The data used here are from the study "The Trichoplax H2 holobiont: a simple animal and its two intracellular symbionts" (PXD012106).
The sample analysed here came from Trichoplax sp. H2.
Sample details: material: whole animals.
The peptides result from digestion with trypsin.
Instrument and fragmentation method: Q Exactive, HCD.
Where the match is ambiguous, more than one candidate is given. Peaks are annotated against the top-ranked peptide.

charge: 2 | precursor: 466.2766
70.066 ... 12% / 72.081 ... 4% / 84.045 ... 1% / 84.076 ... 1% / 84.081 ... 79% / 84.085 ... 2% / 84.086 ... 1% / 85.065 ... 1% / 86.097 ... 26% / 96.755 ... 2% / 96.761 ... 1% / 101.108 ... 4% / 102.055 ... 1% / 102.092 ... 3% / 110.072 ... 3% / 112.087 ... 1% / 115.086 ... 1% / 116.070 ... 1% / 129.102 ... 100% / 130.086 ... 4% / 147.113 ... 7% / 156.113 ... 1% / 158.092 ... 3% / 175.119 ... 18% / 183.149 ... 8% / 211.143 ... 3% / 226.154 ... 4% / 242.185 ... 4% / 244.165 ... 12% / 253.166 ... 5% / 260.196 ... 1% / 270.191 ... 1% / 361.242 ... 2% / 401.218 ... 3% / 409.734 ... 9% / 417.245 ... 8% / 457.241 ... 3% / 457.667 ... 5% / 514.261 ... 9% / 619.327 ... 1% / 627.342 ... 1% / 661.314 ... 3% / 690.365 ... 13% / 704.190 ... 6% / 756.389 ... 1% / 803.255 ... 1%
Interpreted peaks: [(147.113, "y1+ +K"), (260.196, "y2+ +L"), (361.242, "y3+ +T"), (619.327, "y5+ +EE"), (690.365, "y6+ +A"), (409.734, "y7++ +K"), (242.185, "b2+ +LK"), (129.102, "y1-H2O+"), (130.086, "y1-NH3+"), (401.218, "y7-NH3++"), (84.045, "immonium E-H2O"), (84.081, "immonium K-NH3"), (86.097, "immonium L/I"), (101.108, "immonium K"), (102.055, "immonium E")]
Potential peptides:
#1 LKAEETLK [firm, 99%]
Mods: none
Chemical formula: C41H74N10O14
Calculated monoisotopic mass: 930.5386 Da
Bond coverage: 6 of 7
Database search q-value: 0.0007
From protein: glutamine--tRNA ligase (TRIADDRAFT_37025, B3RIA1)
Protein positions: 16-23
Neutral mass: 930.539 Da
Residues whose order the peaks leave open: none